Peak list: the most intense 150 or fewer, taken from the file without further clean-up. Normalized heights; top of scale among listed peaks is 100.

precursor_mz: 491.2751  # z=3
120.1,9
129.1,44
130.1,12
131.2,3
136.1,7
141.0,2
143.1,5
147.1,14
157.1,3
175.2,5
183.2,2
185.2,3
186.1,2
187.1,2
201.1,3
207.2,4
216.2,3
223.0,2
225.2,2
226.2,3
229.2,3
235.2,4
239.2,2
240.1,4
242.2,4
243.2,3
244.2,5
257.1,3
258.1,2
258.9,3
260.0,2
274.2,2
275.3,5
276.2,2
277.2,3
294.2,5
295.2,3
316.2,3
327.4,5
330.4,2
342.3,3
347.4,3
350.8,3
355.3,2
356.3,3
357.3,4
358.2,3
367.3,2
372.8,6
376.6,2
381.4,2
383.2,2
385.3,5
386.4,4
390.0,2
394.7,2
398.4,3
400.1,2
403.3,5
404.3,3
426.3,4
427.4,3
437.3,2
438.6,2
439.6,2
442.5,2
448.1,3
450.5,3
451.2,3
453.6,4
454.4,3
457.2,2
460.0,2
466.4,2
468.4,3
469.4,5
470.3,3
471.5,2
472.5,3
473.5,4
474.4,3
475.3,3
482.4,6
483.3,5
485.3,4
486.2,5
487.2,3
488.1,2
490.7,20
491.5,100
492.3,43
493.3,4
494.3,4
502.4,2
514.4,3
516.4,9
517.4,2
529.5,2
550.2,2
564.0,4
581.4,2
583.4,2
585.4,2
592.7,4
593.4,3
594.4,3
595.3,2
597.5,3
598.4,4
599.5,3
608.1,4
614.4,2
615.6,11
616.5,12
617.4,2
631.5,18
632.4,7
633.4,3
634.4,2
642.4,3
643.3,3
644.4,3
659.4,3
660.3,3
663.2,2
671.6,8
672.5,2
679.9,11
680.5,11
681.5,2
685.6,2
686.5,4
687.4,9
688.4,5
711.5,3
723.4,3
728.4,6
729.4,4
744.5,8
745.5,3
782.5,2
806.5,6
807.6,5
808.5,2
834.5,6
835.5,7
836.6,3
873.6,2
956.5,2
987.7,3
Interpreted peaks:
147.1 → y1 +K
275.3 → y2 +K
403.3 → y3 +Q
516.4 → y4 +L
631.5 → y5 +D
744.5 → y6 +L
372.8 → y6(2+)
873.6 → y7 +E
494.3 → y8(2+) +N
679.9 → y11(2+) +KNE
242.2 → b2 +IK
356.3 → b3 +N
485.3 → b4 +E
728.4 → b6 +NE
956.5 → b8 +LD
129.1 → y1-H2O
517.4 → y4+i
632.4 → y5+i
729.4 → b6+i
745.5 → y6+i
Matches: {"IKNENELDLQKK": 0.99}
Formula: C63H110N18O22
Theoretical neutral mass: 1470.8042 Da
Precursor mass error: -0.5 ppm
Matched intensity: 21%
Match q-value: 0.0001
Source protein: Uncharacterized protein (A0A913WWE5)
Residues: 1600-1611
Taxon: Exaiptasia diaphana
Observed mass: 1470.803 Da

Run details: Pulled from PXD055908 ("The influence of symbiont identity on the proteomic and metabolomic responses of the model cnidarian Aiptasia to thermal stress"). Sample source (organism): Exaiptasia diaphana. The sample: material: host tissue fraction (symbionts removed). The enzyme used for digestion was trypsin. Run on Orbitrap Fusion Lumos, fragmented with HCD. MS2 resolution: low (0.5 m/z tolerance).